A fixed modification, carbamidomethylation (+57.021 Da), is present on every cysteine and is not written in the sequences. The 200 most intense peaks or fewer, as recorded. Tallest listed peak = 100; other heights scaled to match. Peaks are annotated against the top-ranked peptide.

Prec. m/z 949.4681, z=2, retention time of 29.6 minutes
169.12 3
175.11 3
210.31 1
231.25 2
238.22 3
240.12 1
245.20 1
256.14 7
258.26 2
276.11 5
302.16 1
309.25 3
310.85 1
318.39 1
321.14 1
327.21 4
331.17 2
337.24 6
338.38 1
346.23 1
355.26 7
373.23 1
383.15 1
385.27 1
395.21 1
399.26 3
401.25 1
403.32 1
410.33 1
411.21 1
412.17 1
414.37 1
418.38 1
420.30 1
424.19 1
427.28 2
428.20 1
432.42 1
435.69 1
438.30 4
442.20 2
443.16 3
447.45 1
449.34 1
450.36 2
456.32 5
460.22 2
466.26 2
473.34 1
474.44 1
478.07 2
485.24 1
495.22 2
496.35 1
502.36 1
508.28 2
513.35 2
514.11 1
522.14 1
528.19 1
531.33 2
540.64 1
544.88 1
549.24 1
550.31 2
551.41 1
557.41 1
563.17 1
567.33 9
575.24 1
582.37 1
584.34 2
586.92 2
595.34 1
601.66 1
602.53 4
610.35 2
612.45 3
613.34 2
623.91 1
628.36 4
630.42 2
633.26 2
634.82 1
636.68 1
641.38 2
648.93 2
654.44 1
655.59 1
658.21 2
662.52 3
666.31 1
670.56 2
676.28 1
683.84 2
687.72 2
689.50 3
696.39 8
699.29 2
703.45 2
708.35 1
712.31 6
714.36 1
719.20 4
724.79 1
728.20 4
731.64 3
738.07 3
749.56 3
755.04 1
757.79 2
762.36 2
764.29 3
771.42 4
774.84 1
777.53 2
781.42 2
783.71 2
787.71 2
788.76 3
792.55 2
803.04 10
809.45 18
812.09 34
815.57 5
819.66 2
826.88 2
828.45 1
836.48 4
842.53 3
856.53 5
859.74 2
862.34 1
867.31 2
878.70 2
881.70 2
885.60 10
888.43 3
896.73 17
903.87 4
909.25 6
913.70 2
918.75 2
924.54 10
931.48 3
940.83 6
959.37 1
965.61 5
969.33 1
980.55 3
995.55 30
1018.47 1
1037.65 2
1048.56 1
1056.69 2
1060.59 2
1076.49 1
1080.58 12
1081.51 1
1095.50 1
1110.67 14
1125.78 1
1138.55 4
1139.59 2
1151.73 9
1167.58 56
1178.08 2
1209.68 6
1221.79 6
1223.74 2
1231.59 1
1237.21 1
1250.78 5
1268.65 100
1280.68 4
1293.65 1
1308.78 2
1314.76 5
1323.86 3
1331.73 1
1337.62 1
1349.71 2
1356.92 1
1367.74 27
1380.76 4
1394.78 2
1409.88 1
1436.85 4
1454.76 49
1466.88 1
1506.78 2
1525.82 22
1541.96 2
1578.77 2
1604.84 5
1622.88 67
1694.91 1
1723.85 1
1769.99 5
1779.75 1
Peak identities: y1 (175.11), b2-18 (258.26), b2 (276.11), b3-18 (355.26), b4-17 (427.28), b5-18 (513.35), b5 (531.33), y4 (567.33), a6 (602.53), b6-18 (612.45), y5 (696.39), a7 (703.45), b8-17 (771.42), y6-17 (792.55), y15-18^2+ (803.04), y6 (809.45), y15^2+ (812.09), y16^2+ or b9-18 (885.60), y7 (924.54), y8 (995.55), y9 (1110.67), y10 (1167.58), y11 (1268.65), b13-17 (1314.76), y12 (1367.74), y13 (1454.76), y14 (1525.82), y15-18 (1604.84), y15 (1622.88), y16 (1769.99)
Plausible peptides: {"KFPASVTGDADLETQYR": "high"}
Modifications: none | Chemical formula: C83H128N22O29 | Monoisotopic mass: 1896.9218 Da | Precursor mass error: -0.1 ppm | Matched intensity: 57% | Bonds covered: 14 of 16

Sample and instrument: Experimental condition: run type: fraction series; organism: Candidatus Nanohaloarchaeum antarcticus with Halorubrum lacusprofundi (enrichment co-culture); material: cells (whole cell protein extract); extract: SDS-PAGE gel slice, in-gel trypsin digest; fraction: gel slice 175-315 kDa. Cleaved with trypsin. Instrument: Orbitrap Fusion Lumos. Low-resolution MS/MS; allow 0.5 m/z on fragment masses.